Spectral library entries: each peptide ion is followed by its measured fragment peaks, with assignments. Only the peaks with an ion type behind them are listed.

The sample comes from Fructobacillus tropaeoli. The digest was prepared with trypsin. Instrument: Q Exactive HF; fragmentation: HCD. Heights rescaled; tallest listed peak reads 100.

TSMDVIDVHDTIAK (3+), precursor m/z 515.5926
60.045	5	immonium S
72.081	49	immonium V
74.061	100	y1++
84.081	22	immonium K-NH3
86.097	78	immonium L/I
101.108	3	immonium K
104.053	55	immonium M
110.072	29	immonium H
129.102	27	y1-H2O+
130.086	18	y1-NH3+
147.113	33	y1+
161.092	75	a2+
171.076	8	b2-H2O+
185.164	11	internal VI-CO
187.108	32	internal DV-CO
189.087	33	b2+
191.085	16	internal SM-CO
201.070	6	internal SM-H2O
213.160	5	internal VI
215.102	16	internal DV
218.150	20	y2+
219.080	14	internal SM
229.118	4	internal ID
237.135	5	internal VH
247.075	36	internal MD
253.093	5	internal HD
302.121	2	b3-H2O+
328.189	6	internal DVI
334.106	22	internal SMD
346.142	17	internal MDV
352.159	4	internal DVH
432.282	9	y4+
433.174	4	internal SMDV
435.154	3	b4+
443.213	5	internal DVID
547.307	10	y5+
684.363	11	y6+
783.434	3	y7+
898.467	4	y8+
How sure: 99%

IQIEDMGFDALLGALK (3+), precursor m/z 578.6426
74.061	2	y1++
84.045	2	immonium E-H2O
84.081	3	immonium K-NH3
86.097	92	immonium L/I
88.040	5	immonium D
101.072	2	immonium Q
102.055	1	immonium E
104.053	19	immonium M
120.081	100	immonium F
129.103	8	y1-H2O+
130.086	4	y1-NH3+
147.113	13	y1+
157.134	2	internal AL-CO
159.076	3	internal DA-CO
171.113	2	internal LG
177.102	9	internal GF-CO
185.129	3	internal AL
187.071	3	internal DA
205.098	5	internal GF
214.155	2	a2+
225.123	4	b2-NH3+
235.108	1	internal FD-CO
242.150	28	b2+
245.078	2	internal ED
260.197	9	y2+
263.102	8	internal FD
284.194	2	internal LLG
300.155	3	internal DAL
304.098	1	internal DMG
320.123	6	internal GFD
327.240	4	a3+
331.232	5	y3+
334.139	2	internal FDA
355.233	8	b3+
358.162	4	internal IED
371.191	2	internal QIE
388.255	25	y4+
391.163	1	internal GFDA
484.274	2	b4+
486.219	2	internal QIED
501.339	19	y5+
581.294	2	b5-H2O+
599.302	5	b5+
614.422	11	y6+
685.460	6	y7+
787.369	2	b7+
800.485	4	y8+
How sure: 99%

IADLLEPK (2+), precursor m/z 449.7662
70.066	12	immonium P
84.045	5	immonium E-H2O
84.081	14	immonium K-NH3
86.097	100	immonium L/I
102.055	4	immonium E
129.102	12	y1-H2O+
130.086	8	y1-NH3+
147.113	10	y1+
157.133	15	a2+
185.128	7	b2+
201.123	2	internal DL-CO
215.138	2	internal LE-CO
226.154	3	y2-H2O+
229.118	3	internal DL
243.134	2	internal LE
244.165	18	y2+
300.156	6	b3+
342.200	2	internal DLL
355.195	3	y3-H2O+
599.374	1	y5+
714.398	3	y6+
785.441	2	y7+
How sure: 99%

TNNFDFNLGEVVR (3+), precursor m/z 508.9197
72.081	17	immonium V
74.061	6	a1+
84.045	17	immonium E-H2O
86.097	100	immonium L/I
87.056	12	immonium N
88.040	4	immonium D
102.055	5	immonium E
112.087	1	immonium R-NH3
120.081	34	immonium F
158.092	2	y1-NH3+
159.076	3	internal GE-CO
171.113	1	internal LG
175.119	26	y1+
187.072	3	internal GE
199.071	1	b2-NH3+
200.140	2	internal NL-CO
201.123	2	internal EV-CO
216.098	4	b2+
228.135	1	internal NL
229.117	1	internal EV
234.124	1	internal NF-CO
235.108	2	internal FD-CO
257.161	2	y2-NH3+
262.119	4	internal NF
263.102	1	internal FD
274.187	4	y2+
286.139	2	internal GEV
300.154	2	internal LGE
330.139	2	b3+
373.257	7	y3+
377.146	2	internal NFD
502.297	5	y4+
559.321	19	y5+
592.233	3	b5+
672.403	2	y6+
How sure: 99%

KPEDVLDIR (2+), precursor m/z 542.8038
70.066	29	immonium P
72.081	14	immonium V
84.045	2	immonium E-H2O
84.081	91	immonium K-NH3
86.097	11	immonium L/I
101.108	8	a1+
158.092	1	y1-NH3+
175.119	12	y1+
226.155	7	b2+
227.103	3	b4-NH3++
271.176	3	y2-NH3+
288.203	100	y2+
337.186	4	b3-H2O+
342.129	5	internal PED
355.197	2	b3+
441.197	4	internal PEDV
470.227	2	b4+
516.314	2	y4+
534.288	1	p-NH3++
569.296	2	b5+
615.380	5	y5+
669.311	4	internal PEDVLD
730.403	4	y6+
779.398	1	b7-H2O+
797.403	4	b7+
956.513	2	y8+
How sure: 99%